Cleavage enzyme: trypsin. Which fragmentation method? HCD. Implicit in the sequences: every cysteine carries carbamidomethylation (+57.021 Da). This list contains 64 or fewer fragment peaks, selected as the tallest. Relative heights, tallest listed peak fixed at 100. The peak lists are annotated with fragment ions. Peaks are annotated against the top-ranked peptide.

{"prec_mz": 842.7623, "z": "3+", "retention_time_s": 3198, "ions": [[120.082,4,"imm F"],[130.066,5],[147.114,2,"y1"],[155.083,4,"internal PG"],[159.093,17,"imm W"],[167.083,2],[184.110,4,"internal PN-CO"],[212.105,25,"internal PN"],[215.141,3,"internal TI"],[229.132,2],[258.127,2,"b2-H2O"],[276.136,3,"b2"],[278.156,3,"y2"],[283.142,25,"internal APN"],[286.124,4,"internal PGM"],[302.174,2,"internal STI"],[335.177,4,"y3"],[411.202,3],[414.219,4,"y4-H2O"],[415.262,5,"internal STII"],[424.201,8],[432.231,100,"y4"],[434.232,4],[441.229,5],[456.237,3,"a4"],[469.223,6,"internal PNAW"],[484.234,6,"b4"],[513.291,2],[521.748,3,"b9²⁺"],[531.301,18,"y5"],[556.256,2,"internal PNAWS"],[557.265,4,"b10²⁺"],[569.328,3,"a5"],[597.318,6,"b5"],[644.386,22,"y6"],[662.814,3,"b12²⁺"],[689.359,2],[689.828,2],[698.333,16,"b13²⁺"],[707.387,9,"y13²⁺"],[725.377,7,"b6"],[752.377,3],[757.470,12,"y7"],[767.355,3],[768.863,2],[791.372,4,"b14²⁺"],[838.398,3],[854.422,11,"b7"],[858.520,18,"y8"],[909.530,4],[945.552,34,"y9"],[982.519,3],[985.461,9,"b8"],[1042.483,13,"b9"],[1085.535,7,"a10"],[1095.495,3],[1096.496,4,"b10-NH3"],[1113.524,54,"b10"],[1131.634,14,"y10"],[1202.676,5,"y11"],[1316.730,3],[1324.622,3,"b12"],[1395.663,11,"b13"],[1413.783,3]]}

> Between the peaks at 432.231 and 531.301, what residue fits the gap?
The gap comes to 99.070. The residue that fits is valine (V), residue mass 99.068.

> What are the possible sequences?
FQAHLQEMGAPNAWSTIIVPGMK, probability 99%